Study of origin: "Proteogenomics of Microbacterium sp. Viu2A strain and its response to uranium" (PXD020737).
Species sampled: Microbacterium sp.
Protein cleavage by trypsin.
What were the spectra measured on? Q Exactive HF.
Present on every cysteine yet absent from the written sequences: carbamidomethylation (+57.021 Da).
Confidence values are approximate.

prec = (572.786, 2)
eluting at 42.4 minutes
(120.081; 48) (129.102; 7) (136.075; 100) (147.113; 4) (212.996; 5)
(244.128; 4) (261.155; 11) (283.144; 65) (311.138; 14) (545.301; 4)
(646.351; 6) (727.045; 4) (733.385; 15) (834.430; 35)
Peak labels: 147.113 -> y1, 261.155 -> y2, 545.301 -> y5, 646.351 -> y6, 733.385 -> y7, 834.430 -> y8, 311.138 -> b2, 129.102 -> y1-18, 244.128 -> y2-17, 283.144 -> a2, 120.081 -> imm(F), 136.075 -> imm(Y)
Candidate: YFTSTGNLNK
Assignment confidence: near certain
Modifications: none
Monoisotopic mass: 1143.5560 Da
Intensity explained: 97%
Bonds covered: 6 of 9
Observed mass: 1143.557 Da
Order not fixed by the main ion series: Y1-F2, G6-L8